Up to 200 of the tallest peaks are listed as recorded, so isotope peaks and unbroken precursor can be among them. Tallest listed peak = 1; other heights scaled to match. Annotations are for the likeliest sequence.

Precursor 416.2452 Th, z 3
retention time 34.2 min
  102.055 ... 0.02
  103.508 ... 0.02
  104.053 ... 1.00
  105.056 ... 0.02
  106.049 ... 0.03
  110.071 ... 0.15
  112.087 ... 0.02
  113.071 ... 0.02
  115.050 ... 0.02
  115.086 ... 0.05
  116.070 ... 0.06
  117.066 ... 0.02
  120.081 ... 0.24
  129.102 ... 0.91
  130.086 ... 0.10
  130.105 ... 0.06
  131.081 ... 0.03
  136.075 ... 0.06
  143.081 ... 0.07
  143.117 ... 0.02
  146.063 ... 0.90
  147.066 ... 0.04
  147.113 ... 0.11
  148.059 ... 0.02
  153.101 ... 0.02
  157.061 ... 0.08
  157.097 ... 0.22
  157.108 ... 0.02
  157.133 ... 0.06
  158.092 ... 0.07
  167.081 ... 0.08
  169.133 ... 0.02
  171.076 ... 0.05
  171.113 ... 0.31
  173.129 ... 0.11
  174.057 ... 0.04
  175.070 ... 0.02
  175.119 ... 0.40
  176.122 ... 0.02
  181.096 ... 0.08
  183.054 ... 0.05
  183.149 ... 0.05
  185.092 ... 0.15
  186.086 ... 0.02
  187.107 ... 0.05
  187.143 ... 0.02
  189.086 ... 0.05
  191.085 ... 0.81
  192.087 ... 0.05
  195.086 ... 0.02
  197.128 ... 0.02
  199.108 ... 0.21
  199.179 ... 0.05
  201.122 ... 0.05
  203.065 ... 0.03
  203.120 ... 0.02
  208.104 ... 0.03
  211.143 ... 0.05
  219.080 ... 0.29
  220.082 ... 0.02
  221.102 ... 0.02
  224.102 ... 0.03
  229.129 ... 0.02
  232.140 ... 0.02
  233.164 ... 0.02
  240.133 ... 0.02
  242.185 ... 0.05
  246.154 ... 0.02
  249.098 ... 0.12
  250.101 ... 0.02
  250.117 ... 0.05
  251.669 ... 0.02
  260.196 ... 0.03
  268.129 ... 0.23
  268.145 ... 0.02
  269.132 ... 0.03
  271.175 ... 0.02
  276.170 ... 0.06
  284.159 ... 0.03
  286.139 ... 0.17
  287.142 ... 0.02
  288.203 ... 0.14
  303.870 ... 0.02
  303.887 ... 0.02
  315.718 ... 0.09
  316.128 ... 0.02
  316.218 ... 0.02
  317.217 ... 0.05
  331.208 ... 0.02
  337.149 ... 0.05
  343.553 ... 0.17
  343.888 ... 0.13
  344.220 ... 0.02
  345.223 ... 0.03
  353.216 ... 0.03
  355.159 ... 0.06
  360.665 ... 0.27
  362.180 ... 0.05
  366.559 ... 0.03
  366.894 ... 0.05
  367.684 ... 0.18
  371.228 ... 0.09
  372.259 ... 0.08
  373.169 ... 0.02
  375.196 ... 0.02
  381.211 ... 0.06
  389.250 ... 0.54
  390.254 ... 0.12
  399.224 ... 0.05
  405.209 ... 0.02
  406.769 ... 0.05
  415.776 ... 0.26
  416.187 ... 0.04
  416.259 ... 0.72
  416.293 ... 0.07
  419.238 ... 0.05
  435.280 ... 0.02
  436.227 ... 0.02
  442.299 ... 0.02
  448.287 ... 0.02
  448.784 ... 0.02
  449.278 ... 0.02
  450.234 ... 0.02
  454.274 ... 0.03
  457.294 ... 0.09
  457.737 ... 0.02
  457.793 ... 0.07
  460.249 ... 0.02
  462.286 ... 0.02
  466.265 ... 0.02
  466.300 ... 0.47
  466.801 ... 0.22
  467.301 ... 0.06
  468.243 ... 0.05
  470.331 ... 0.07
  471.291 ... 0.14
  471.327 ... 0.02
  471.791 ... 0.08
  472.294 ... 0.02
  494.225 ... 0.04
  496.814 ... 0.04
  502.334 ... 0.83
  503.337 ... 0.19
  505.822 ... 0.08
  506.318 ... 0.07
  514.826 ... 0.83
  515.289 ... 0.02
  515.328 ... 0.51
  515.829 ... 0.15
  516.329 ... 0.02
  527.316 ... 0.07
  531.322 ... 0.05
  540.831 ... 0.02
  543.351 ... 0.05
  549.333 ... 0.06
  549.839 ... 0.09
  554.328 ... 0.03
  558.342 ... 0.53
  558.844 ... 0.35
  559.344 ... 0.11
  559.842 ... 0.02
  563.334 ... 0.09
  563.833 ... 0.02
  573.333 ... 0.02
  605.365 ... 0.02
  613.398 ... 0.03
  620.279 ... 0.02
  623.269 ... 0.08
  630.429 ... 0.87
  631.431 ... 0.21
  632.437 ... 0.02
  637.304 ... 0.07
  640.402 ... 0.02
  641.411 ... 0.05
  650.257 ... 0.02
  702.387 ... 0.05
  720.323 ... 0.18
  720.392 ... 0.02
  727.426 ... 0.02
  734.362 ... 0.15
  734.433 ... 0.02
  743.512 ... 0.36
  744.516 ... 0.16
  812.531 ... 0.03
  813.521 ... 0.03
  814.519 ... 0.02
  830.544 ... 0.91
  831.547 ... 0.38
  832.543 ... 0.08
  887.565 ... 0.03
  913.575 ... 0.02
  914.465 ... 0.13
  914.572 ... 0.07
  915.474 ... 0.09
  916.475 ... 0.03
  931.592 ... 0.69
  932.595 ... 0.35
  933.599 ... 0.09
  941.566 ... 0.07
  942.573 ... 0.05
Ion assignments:
y1 +R: 175.119
y2 +L: 288.203
y3 +T: 389.250
y4 +I: 502.334
y4²⁺: 251.669
y5 +K: 630.429
y5²⁺: 315.718
y6 +L: 743.512
y6²⁺: 372.259
y7 +S: 830.544
y8 +T: 931.592
y8²⁺: 466.300
y9²⁺ +P: 514.826
y9³⁺: 343.553
y10²⁺ +S: 558.342
b2 +MS: 219.080
y1-H2O: 157.108
y1-NH3: 158.092
y2-NH3: 271.175
y5-NH3: 613.398
y7-H2O: 812.531
y7-NH3: 813.521
y7-H2O²⁺: 406.769
y8-H2O: 913.575
y8-NH3: 914.572
y8-H2O²⁺: 457.294
y9-H2O²⁺: 505.822
y9-NH3²⁺: 506.318
y10-H2O²⁺: 549.333
a2: 191.085
internal-SP-CO: 157.097
internal-SP-H2O: 167.081
internal-TS-H2O: 171.076
internal-PT-CO: 171.113
internal-SL-CO: 173.129
internal-PT-H2O: 181.096
internal-SP: 185.092
internal-TS: 189.086
internal-PT: 199.108
internal-SL: 201.122
internal-LK: 242.185
internal-SPT-H2O: 268.129
internal-SPT: 286.139
internal-SPTS: 373.169
internal-PTSL: 399.224
internal-SLKI: 442.299
internal-PTSLK: 527.316
internal-PTSLKI: 640.402
immonium M: 104.053
immonium R-NH3: 112.087
immonium M+i: 105.056
y1+i: 176.122
a2+i: 192.087
b2+i: 220.082
internal-SPT-H2O+i: 269.132
internal-SPT+i: 287.142
y5²⁺+i: 316.218
y9³⁺+i: 343.888
y9³⁺+2i: 344.220
y3+i: 390.254
y8-H2O²⁺+i: 457.793
y8²⁺+i: 466.801
y8²⁺+2i: 467.301
y4+i: 503.337
y9²⁺+i: 515.328
y9²⁺+2i: 515.829
y9²⁺+3i: 516.329
y10²⁺+i: 558.844
y10²⁺+2i: 559.344
y10²⁺+3i: 559.842
y5+i: 631.431
y5+2i: 632.437
y6+i: 744.516
y7-NH3+i: 814.519
y7+i: 831.547
y7+2i: 832.543
y8+i: 932.595
y8+2i: 933.599
Top candidate: MSPTSLKITLR
Probability correct: 99%
Mods: none | Elemental formula: C54H99N15O16S | Calculated monoisotopic mass: 1245.7115 Da | Backbone bonds with an ion: 10 of 10 | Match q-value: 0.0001 | Organism: Homo sapiens | Measured neutral mass: 1245.714 Da | Stretches of unproven order: none

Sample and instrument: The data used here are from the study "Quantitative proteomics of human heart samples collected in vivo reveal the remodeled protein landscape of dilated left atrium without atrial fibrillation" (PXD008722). In terms of species, the sample is from Homo sapiens. Sample details: material: right atrium biopsy; clinical group: mitral valve regurgitation; fraction: 6. Digestion protease: trypsin. These are HCD spectra acquired on Q Exactive.